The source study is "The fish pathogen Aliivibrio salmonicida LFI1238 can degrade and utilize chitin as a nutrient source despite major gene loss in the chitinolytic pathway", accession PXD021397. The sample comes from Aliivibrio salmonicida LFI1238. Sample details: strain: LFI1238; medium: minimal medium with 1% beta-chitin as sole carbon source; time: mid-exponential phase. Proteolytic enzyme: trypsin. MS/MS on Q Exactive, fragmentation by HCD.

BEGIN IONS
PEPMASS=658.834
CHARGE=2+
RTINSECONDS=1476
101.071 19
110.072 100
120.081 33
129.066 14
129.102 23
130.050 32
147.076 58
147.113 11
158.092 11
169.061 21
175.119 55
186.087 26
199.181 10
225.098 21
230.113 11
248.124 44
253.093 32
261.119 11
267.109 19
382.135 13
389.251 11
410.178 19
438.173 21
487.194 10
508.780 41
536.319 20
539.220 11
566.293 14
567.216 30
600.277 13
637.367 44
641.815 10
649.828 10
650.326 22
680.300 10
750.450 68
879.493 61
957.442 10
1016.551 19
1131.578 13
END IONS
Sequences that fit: {"GQDHELTFTLR": "near certain"}
Theoretical neutral mass: 1315.6521 Da | Matched intensity: 75% | Bond coverage: 8 of 10 | Order not fixed by the main ion series: G1-Q2, T9-L10
Fragment ions:
175.119,y1
389.251,y3
536.319,y4
637.367,y5
750.450,y6
879.493,y7
1016.551,y8
508.780,y8^2+
1131.578,y9
566.293,y9^2+
186.087,b2
438.173,b4
567.216,b5
680.300,b6
169.061,b2-17
158.092,a2
410.178,a4
539.220,a5
649.828,p-18^2+
650.326,p-17^2+
225.098,internal DH-28
253.093,internal DH
267.109,internal HE
382.135,internal DHE
101.071,imm. Q
110.072,imm. H
120.081,imm. F